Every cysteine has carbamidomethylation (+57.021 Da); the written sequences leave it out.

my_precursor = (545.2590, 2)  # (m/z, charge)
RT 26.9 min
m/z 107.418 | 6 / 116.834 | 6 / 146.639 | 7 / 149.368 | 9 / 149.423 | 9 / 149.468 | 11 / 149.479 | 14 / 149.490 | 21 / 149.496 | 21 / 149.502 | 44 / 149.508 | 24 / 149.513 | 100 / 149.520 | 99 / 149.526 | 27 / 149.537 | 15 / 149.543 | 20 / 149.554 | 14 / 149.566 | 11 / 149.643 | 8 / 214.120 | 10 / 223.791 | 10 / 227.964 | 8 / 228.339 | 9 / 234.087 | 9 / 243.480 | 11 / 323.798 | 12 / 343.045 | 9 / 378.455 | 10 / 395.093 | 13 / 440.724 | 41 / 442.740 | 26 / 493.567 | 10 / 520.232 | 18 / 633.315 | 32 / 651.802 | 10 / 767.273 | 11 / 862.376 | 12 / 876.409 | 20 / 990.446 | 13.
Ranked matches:
1. VNNELNCAR (0.90)
Modified residues: only the fixed ones
Elemental formula: C42H72N16O16S
Calculated monoisotopic mass: 1088.5033 Da
Protein: DNA-directed RNA polymerase subunit (PBANKA_0807000, A0A509AIP5)
Protein positions: 840-848
Species: Plasmodium berghei
Peaks accounted for: b2 214.120, y4 520.232, y5 633.315, y7 876.409, y8 990.446

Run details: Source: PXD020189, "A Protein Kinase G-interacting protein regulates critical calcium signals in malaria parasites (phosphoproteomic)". This sample is of Plasmodium berghei ANKA origin. Conditions of this sample: strain: ANKA. The proteins were cleaved with trypsin. Run on Orbitrap Fusion Lumos.